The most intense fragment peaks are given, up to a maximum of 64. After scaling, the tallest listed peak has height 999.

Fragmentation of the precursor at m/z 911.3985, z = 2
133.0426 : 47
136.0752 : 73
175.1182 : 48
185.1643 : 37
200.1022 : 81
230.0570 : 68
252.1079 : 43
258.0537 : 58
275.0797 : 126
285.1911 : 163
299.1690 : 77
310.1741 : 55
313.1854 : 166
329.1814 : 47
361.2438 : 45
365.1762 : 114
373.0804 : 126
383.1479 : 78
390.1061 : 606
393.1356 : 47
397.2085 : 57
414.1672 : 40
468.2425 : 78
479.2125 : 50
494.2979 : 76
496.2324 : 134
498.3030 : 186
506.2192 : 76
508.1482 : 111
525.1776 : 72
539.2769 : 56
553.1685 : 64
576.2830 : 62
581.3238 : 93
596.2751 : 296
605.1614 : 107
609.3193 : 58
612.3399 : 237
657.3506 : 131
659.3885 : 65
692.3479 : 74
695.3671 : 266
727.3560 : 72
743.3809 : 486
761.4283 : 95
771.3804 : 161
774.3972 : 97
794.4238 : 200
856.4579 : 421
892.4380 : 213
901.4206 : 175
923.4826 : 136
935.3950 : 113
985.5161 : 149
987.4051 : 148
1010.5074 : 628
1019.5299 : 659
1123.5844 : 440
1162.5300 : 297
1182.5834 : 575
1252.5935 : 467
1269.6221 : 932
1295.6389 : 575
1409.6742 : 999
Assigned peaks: 361.24 -> y3; 498.30 -> y4; 612.34 -> y5; 743.38 -> y6; 856.46 -> y7; 1019.53 -> y8; 1182.58 -> y9; 1269.62 -> y10; 275.08 -> b2; 390.11 -> b3; 553.17 -> b4; 1252.59 -> y10-NH3; 258.05 -> b2-NH3; 373.08 -> b3-NH3; 133.04 -> a1; 525.18 -> a4; 252.11 -> int NH; 383.15 -> int MNH; 393.14 -> int NDY; 414.17 -> int YSY; 496.23 -> int IMNH; 136.08 -> imm. Y
Best hit: C(+57.02)NDYSYYIMNHLTK
Confidence in the match: 0.99
PTMs: carbamidomethylation on C1
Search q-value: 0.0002
Order not shown by the fragments: C1-N2, L12-K14
Probably co-isolated: AGAIVNGDISEVNLASYK (2+), giving 200.10 -> b3; 310.17 -> y2; 313.19 -> b4; 397.21 -> y3; 468.24 -> y4; 581.32 -> y5; 695.37 -> y6; 923.48 -> y8; 1010.51 -> y9; 1295.64 -> y12

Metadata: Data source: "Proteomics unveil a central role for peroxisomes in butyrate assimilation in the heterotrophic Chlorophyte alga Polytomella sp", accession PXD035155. The sample was obtained from Polytomella sp. SAG 198.80. Digestion protease: trypsin. Source instrument: Q Exactive HF.